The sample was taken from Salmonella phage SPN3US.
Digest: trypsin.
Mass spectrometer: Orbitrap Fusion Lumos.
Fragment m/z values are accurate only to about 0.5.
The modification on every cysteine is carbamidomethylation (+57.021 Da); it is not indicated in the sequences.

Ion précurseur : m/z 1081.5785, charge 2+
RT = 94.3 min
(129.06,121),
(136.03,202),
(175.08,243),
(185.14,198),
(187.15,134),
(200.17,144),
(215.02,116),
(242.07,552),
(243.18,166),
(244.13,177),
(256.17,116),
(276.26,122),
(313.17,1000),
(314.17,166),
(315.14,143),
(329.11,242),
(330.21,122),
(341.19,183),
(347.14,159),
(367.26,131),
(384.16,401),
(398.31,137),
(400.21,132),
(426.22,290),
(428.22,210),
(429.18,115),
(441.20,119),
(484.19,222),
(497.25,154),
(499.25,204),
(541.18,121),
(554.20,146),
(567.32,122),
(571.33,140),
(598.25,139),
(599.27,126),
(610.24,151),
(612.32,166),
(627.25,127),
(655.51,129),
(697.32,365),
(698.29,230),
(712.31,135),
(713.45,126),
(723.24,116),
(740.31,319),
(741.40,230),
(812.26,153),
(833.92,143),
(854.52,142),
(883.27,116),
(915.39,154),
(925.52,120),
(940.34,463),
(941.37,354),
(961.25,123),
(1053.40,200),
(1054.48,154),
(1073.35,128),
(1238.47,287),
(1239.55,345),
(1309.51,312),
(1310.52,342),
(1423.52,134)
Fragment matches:
175.08	y1 +R
347.14	y3 +AT
484.19	y4 +H
598.25	y5 +N
697.32	y6 +V
812.26	y7 +D
883.27	y8 +A
940.34	y9 +G
1053.40	y10 +I
1238.47	y12 +GQ
1309.51	y13 +A
655.51	y13(2+)
925.52	y18(2+)
242.07	b2 +IQ
313.17	b3 +A
426.22	b4 +L
497.25	b5 +A
554.20	b6 +G
740.31	b7 +W
329.11	y3-H2O
723.24	b7-NH3
712.31	a7
941.37	y9 isotope
1054.48	y10 isotope
Call: IQALAGWIAGQIGADVNHATR
Probability correct: 0.99
Could also be: none close
Modifications: none
Chemical formula: C95H152N30O28
Share of listed intensity explained: 49%
Bond coverage: 17 of 20